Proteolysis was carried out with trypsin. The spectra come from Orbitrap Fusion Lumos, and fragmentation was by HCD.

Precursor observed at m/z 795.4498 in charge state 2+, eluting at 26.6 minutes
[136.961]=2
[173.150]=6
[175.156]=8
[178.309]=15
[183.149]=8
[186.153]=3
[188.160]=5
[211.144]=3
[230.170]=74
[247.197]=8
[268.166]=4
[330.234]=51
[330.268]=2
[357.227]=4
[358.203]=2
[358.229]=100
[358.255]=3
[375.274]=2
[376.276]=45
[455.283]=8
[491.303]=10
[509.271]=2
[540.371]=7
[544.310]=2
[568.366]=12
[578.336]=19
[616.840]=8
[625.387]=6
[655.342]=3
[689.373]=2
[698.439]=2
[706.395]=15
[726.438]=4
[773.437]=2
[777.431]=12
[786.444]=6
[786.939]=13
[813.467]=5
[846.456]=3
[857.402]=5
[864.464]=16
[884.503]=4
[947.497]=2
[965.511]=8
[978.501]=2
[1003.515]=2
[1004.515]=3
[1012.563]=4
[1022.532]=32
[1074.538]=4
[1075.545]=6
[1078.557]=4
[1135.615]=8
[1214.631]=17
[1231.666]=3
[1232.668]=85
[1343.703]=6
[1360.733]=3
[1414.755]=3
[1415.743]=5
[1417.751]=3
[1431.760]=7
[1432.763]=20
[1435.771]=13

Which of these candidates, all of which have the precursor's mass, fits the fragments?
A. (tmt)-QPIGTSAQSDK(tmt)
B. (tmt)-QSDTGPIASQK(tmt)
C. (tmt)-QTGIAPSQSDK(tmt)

(tmt)-QPIGTSAQSDK(tmt), listed as A.

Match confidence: secure
What each peak is:
183.15: internal PI-CO
211.14: internal PI
230.17: intact tag
268.17: internal PIG
330.23: a1
358.23: b1
376.28: y1
455.28: b2
491.30: y2
540.37: a3
568.37: b3
578.34: y3
616.84: y10++
625.39: b4
689.37: y4-NH3
698.44: a5
706.40: y4
726.44: b5
777.43: y5
786.44: precursor-H2O++
786.94: precursor-NH3++
813.47: b6
846.46: y6-H2O
864.46: y6
884.50: b7
947.50: y7-H2O
965.51: y7
1004.52: y8-H2O
1012.56: b8
1022.53: y8
1135.62: y9
1214.63: b10
1232.67: y10